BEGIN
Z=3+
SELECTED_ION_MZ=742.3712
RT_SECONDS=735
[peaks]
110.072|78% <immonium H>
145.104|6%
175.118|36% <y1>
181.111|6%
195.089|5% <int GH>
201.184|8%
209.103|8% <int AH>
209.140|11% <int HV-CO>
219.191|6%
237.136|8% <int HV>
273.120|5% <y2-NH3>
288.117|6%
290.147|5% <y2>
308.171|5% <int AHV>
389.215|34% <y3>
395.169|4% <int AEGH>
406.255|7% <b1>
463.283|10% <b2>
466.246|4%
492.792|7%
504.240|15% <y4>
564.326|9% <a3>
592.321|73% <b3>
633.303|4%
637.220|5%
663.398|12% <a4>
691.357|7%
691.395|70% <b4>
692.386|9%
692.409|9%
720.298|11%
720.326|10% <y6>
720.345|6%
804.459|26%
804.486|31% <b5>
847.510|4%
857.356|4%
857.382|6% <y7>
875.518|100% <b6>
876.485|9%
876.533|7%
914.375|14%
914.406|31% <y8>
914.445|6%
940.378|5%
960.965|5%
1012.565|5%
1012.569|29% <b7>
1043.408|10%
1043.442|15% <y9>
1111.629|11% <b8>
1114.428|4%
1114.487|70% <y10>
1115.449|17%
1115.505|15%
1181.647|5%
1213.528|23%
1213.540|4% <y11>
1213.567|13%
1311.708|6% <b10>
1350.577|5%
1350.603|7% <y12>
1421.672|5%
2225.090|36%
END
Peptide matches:
1. [iTRAQ8plex]-TGEVIAHVAEGHSEDVDR [confident]
Mods: an iTRAQ 8-plex tag on the N-terminus | Formula: C86[13C]7H149N28[15N]O34 | Monoisotopic mass: 2224.1027 Da | Mass error: -4.9 ppm | Matched intensity: 69% | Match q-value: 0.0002 | Precursor neutral mass: 2224.092 Da | Order taken from the database: S13-E14

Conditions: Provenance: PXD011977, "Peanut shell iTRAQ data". Species: Arachis hypogaea. Sample conditions: run type: fraction series; material: shell; extract: high-pH reversed-phase peptide fraction; itraq channels: mixed treatment conditions. Cleaved with trypsin. Analysis was carried out on TripleTOF 5600.